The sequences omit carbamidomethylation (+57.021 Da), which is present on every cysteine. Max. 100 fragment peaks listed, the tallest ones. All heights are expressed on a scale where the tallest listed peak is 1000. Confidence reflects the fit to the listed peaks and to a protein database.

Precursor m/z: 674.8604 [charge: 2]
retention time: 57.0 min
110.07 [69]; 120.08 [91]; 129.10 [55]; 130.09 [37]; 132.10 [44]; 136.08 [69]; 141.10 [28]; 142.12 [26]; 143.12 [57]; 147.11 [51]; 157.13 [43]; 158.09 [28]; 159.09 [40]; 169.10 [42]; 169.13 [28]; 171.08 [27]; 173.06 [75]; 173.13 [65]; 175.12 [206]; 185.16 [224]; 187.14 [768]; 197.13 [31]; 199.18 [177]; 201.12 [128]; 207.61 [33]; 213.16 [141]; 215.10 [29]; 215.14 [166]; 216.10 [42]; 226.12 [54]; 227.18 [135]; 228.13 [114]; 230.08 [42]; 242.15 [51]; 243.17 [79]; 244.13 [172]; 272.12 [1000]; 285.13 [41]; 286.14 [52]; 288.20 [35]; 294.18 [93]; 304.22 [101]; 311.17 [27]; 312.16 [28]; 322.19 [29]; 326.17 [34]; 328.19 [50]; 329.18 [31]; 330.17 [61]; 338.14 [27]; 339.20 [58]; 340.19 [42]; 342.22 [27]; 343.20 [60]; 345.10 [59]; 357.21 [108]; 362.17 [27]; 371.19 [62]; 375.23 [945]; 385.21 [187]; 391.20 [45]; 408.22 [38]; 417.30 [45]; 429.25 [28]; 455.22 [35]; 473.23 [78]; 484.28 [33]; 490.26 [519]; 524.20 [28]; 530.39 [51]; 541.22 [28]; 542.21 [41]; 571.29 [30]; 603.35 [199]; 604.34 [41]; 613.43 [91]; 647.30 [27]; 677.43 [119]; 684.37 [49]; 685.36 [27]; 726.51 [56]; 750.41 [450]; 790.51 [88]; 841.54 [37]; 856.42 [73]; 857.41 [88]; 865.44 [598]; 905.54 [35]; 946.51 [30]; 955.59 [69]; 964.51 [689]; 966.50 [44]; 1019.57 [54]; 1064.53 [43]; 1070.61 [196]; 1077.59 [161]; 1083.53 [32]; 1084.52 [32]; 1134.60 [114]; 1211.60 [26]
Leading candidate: GDVIVDFIN(deam)SLR
Confidence in the match: very high
Chemical formula: C60H97N15O20; Monoisotopic mass: 1347.7034 Da; Intensity explained: 56%; Bonds covered: 10 of 11; Order not shown by the fragments: G1-D2
Peaks accounted for:
ion	m/z
immonium F	120.08
y1-NH3	158.09
b2	173.06
internal-SL-CO	173.13
y1	175.12
internal-VI-CO	185.16
internal-SL	201.12
internal-VI	213.16
internal-DV	215.10
a3	244.13
b3	272.12
y2	288.20
internal-DVI	328.19
a4	357.21
internal-VDF	362.17
y3	375.23
b4	385.21
y4-NH3	473.23
b5	484.28
y4	490.26
y5	603.35
y6	750.41
y7	865.44
y8-H2O	946.51
y8	964.51
y9	1077.59

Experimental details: The digest was prepared with trypsin. Fragment spectra were generated by HCD and measured on Q Exactive.